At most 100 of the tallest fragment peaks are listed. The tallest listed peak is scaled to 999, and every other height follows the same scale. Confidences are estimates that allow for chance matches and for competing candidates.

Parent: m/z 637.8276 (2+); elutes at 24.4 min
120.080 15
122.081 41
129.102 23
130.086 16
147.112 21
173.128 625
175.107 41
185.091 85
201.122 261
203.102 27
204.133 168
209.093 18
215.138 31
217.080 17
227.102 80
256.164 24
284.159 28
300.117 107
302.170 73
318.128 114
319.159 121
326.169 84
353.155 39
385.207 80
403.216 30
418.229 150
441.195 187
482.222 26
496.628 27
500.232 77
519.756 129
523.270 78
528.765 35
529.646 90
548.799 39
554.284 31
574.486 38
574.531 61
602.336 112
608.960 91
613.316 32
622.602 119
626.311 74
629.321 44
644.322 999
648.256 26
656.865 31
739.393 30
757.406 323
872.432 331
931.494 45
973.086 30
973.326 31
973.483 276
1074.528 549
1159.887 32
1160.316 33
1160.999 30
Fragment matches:
- 147.112: y_1
- 204.133: y_2
- 319.159: y_3
- 418.229: y_4
- 644.322: y_6
- 757.406: y_7
- 872.432: y_8
- 973.483: y_9
- 1074.528: y_10
- 201.122: b_2
- 302.170: b_3
- 403.216: b_4
- 129.102: y_1-H2O
- 130.086: y_1-NH3
- 626.311: y_6-H2O
- 739.393: y_7-H2O
- 528.765: y_10-H2O²⁺
- 284.159: b_3-H2O
- 385.207: b_4-H2O
- 500.232: b_5-H2O
- 613.316: b_6-H2O
- 173.128: a_2
- 175.107: int(TT-CO)
- 185.091: int(TT-H2O)
- 203.102: int(TT)
- 209.093: int(PE-H2O)
- 215.138: int(LT)
- 217.080: int(TD)
- 227.102: int(PE)
- 300.117: int(TTD-H2O)
- 318.128: int(TTD)
- 326.169: int(DLP)
- 441.195: int(PEVD)
Potential peptides:
1. SLTTDLPEVDGK - 99%
Modified residues: none
Protein: Dynein heavy chain (SS50377_14661, V6LX80)
Location: 728-739
Order taken from the database: S1-L2, P7-E8

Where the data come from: Source organism: Spironucleus salmonicida. Native anti-HA co-immunoprecipitation from wild-type and HA-CHC transgenic S. salmonicida trophozoites without cross-linking; SDS-PAGE, Instant blue staining, in-gel trypsin digestion; label-free LC-MS/MS on Orbitrap Fusion Lumos; Scaffold spectral-count filtering. Sample conditions: extract: native anti-HA co-immunoprecipitation eluate. Peptides were produced with trypsin as the protease. The data come from Orbitrap Fusion Lumos.